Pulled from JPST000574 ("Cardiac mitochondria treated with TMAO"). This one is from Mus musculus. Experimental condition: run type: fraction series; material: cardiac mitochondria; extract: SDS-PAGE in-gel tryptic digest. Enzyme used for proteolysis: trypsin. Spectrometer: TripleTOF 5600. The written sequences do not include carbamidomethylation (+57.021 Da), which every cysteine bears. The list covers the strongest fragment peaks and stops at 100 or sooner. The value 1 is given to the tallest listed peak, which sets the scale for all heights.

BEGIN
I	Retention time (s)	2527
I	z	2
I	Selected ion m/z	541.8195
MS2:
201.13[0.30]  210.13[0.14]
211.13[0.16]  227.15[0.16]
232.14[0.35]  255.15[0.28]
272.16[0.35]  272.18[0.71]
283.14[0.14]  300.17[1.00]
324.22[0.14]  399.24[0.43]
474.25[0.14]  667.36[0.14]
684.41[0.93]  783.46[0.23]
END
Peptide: WLVPLLEGR - 90%
Mods: none | Mass error: -3.7 ppm | Matched intensity: 65% | Cleavages seen: 3 of 8 | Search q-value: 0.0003 | Observed mass: 1081.624 Da
Marked peaks:
mz,ion
232.14,y2+
272.18,a2+
300.17,b2+
399.24,b3+
684.41,y6+
783.46,y7+